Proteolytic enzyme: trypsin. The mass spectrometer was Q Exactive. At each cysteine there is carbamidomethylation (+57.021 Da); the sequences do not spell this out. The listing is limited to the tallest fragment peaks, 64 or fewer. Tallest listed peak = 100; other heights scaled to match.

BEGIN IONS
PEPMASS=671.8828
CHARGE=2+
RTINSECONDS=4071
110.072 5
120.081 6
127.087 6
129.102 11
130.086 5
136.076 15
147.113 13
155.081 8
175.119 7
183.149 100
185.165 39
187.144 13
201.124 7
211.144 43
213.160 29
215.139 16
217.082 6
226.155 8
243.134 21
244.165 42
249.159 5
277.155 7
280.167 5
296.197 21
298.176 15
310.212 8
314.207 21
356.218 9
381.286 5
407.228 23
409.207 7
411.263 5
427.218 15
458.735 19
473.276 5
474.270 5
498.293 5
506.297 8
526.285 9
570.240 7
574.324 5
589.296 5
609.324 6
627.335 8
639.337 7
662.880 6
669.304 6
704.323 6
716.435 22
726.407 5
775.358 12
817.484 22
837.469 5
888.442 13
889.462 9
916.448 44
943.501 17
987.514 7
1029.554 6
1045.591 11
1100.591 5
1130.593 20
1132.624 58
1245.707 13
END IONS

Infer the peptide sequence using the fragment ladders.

Precursor: m/z 671.8828; charge: 2+; neutral mass: 1341.751 Da.

The y series goes from the C-terminus, and its starting value is water plus a proton (19.018):
y1 147.113: +128.095 = K
y2 244.165: +97.052 = P
y3 407.228: +163.063 = Y
y4 506.297: +99.069 = V
y6 716.435: +210.138 = perhaps L/I + P (order unknown)
y7 817.484: +101.049 = T
y9 1045.591: +228.107 = perhaps D + L/I, or E + V, or M + P (order unknown)
y10 1132.624: +87.033 = S
y11 1245.707: +113.083 = L/I
Mass difference, last y ion to MH+: 97.05 = P

We read the b series from the N-terminus, starting from a proton (1.007):
b2 211.144: +210.137 = perhaps L/I + P (order unknown)
b3 298.176: +87.032 = S
b4 427.218: +129.042 = E
b5 526.285: +99.067 = V
b6 627.335: +101.050 = T
b8 837.469: +210.134 = perhaps L/I + P (order unknown)

So far the sequence reads PLSEVT<210.134>VYPK, with masses in place of the unread parts. L stands for leucine or isoleucine, which have the same mass.

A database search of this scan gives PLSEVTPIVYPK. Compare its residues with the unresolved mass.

210.134 = PI (calculated 210.137)
Whole peptide: calculated 1341.754 Da, measured 1341.751.

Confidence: 99%
Interpreted peaks: 129.102 is y1-H2O | 130.086 is y1-NH3 | 136.076 is imm. Y | 147.113 is y1 | 183.149 is a2 | 185.165 is int. IV-CO | 201.124 is int. LS | 211.144 is b2 | 213.160 is int. IV | 217.082 is int. SE | 226.155 is y2-H2O | 244.165 is y2 | 280.167 is b3-H2O | 298.176 is b3 | 310.212 is int. PIV | 407.228 is y3 | 409.207 is b4-H2O | 411.263 is int. VTPI | 427.218 is b4 | 473.276 is int. PIVY | 498.293 is a5 | 506.297 is y4 | 526.285 is b5 | 609.324 is b6-H2O | 627.335 is b6 | 662.880 is precursor-H2O^2 | 716.435 is y6 | 817.484 is y7 | 837.469 is b8 | 1045.591 is y9 | 1132.624 is y10 | 1245.707 is y11